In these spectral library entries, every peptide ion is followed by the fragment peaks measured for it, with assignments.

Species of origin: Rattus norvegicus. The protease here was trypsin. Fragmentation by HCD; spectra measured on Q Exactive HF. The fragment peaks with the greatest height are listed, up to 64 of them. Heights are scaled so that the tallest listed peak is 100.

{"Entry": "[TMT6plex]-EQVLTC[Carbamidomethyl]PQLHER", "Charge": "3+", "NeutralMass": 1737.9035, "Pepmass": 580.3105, "peak_list": [[110.0719, 14, "immonium H"], [133.0432, 30, "immonium C(cam)"], [136.0759, 15], [169.1339, 7], [175.1189, 18, "y1"], [226.1190, 7], [230.1704, 37, "cleaved tag"], [237.1684, 38], [248.1813, 9], [345.1983, 27], [376.2766, 43], [390.2114, 14, "y6^2"], [400.7423, 7], [435.7780, 16], [441.2213, 10, "y3"], [447.3138, 12], [470.2369, 7], [472.3250, 6], [473.3298, 100], [487.2723, 29, "b2"], [497.9212, 6], [520.9275, 19], [526.9312, 15], [528.2521, 8], [533.8376, 6], [544.3660, 19], [548.7691, 5], [554.3063, 13, "y4"], [558.3466, 9, "a3"], [575.3742, 12], [583.3704, 6], [586.3409, 42, "b3"], [657.4478, 6], [669.3382, 7], [674.4435, 7], [678.3820, 12], [682.3687, 6, "y5"], [690.8633, 5, "y11^2"], [698.4589, 25], [699.4293, 21, "b4"], [704.8624, 15], [746.3747, 13], [755.3790, 11], [779.4173, 53, "y6"], [780.8874, 7], [781.4071, 6], [782.4670, 13, "b5-18"], [783.4581, 6], [789.3908, 6], [789.8945, 37], [791.4905, 11], [791.9951, 19], [798.3912, 6], [798.8970, 26], [800.4713, 12, "b5"], [820.4142, 12], [825.4094, 15], [834.4178, 38], [852.3629, 7], [870.5646, 14], [939.4566, 10, "y7"], [940.4487, 6], [960.5034, 6, "b6"], [1040.4941, 11, "y8"]]}
Estimated confidence: 99%

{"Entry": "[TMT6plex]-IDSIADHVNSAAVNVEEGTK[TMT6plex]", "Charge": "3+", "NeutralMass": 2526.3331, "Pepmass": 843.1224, "peak_list": [[110.0718, 59, "immonium H"], [175.1191, 30], [230.1705, 62, "cleaved tag"], [248.1818, 12], [287.1924, 11], [304.3065, 15], [376.2773, 32, "y1"], [415.2508, 41], [449.7645, 12], [458.2829, 11, "b2"], [460.2168, 16], [477.2552, 49], [491.2639, 76, "b7^2"], [499.3005, 18], [500.3434, 12], [528.3347, 39], [534.3474, 55, "y3"], [540.7975, 31, "b8^2"], [576.3097, 18], [597.8198, 44, "b9^2"], [632.3312, 37, "b10-18^2"], [641.3370, 41, "b10^2"], [656.3992, 25], [663.3900, 37, "y4"], [667.8504, 75, "b11-18^2"], [676.8532, 39, "b11^2"], [677.8483, 10], [689.3972, 22], [703.8616, 15, "b12-17^2"], [712.3765, 100, "b12^2"], [748.4169, 10], [761.9079, 32, "b13^2"], [785.4395, 34], [788.4610, 20], [792.4308, 68, "y5"], [799.4860, 22], [818.9310, 35, "b14^2"], [821.4779, 15], [834.4846, 32], [834.9847, 58], [837.4412, 11, "p-17^3"], [845.4676, 24], [868.4636, 15, "b15^2"], [891.4994, 27, "y6"], [898.5183, 34], [901.5620, 26], [981.5245, 20, "b7"], [997.5948, 35], [1005.5416, 75, "y7"], [1016.5214, 11], [1030.5914, 21], [1104.6073, 39, "y8"], [1110.6804, 37], [1158.6420, 35], [1175.6445, 28, "y9"], [1209.7313, 26], [1246.6831, 17, "y10"], [1271.7395, 22], [1333.7145, 14, "y11"], [1447.7632, 20, "y12"], [1456.8143, 14], [1527.8408, 16], [1528.8475, 39], [1529.8582, 44]]}
Estimated confidence: 99%

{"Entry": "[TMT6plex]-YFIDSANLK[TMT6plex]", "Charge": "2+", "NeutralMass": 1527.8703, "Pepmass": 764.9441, "peak_list": [[101.0715, 5], [110.0718, 16], [120.0811, 8, "immonium F"], [136.0759, 8, "immonium Y"], [173.1499, 5], [175.1197, 8], [175.1563, 6], [188.1599, 4], [216.6463, 13], [216.6720, 7], [229.1679, 4], [230.1705, 100, "cleaved tag"], [248.1814, 14], [301.2451, 4], [329.2364, 12], [343.2549, 10], [365.2394, 12, "a1"], [376.2758, 58, "y1"], [393.2338, 33, "b1"], [421.1822, 5], [428.3062, 4], [433.2994, 4], [447.3153, 9], [489.3615, 16, "y2"], [499.3421, 5], [512.3107, 7, "a2"], [540.3043, 26, "b2"], [557.3346, 14], [558.3474, 4], [590.4072, 6], [603.4077, 8, "y3"], [613.8810, 17], [625.3912, 4, "a3"], [640.3895, 5], [653.3886, 13, "b3"], [657.4537, 21], [670.4219, 11], [674.4386, 6, "y4"], [715.4269, 4], [728.4871, 5], [737.4220, 6], [737.7148, 5], [738.0516, 5], [738.3887, 5], [755.4260, 7], [755.9384, 12, "p-18^2"], [756.4358, 16, "p-17^2"], [761.4755, 35, "y5"], [768.4130, 39, "b4"], [802.4532, 5], [855.4432, 7, "b5"], [876.5006, 23, "y6"], [887.5928, 7], [890.5206, 4], [926.4838, 5, "b6"], [989.5795, 13, "y7"], [1040.5265, 13, "b7"], [1136.6548, 18, "y8"], [1153.6039, 9, "b8"], [1299.7039, 10], [1300.7271, 6], [1355.7366, 4], [1370.7423, 20], [1371.7484, 37]]}
Estimated confidence: 99%